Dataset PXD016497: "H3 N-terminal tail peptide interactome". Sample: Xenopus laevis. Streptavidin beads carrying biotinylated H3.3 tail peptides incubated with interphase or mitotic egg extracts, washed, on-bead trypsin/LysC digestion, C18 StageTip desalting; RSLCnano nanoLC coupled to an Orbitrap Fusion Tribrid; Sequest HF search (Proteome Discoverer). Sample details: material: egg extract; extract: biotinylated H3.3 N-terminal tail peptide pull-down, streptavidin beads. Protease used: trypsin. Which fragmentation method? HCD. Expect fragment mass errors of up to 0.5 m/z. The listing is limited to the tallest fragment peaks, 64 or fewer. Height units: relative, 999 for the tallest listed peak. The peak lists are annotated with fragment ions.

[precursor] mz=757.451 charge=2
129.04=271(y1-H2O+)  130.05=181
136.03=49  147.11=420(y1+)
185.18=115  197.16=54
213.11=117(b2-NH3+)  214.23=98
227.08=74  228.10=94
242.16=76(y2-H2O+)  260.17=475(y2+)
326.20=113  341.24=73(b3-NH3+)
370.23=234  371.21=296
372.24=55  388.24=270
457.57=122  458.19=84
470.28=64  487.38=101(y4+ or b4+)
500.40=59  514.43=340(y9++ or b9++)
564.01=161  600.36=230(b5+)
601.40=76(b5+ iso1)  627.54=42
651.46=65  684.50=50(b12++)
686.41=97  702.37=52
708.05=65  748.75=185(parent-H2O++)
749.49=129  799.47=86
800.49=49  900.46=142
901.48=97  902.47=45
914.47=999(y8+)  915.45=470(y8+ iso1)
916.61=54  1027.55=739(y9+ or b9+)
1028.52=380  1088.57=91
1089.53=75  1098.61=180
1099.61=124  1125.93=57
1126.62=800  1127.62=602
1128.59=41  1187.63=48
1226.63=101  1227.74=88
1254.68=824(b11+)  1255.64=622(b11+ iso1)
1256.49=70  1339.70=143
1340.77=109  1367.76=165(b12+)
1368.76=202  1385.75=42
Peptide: TQKELLEKGNIIK
Posterior probability: 90%
Elemental formula: C67H120N18O21
Share of listed intensity explained: 50%
Observed mass: 1512.887 Da
Stretches of unproven order: T1-L5, L6-I11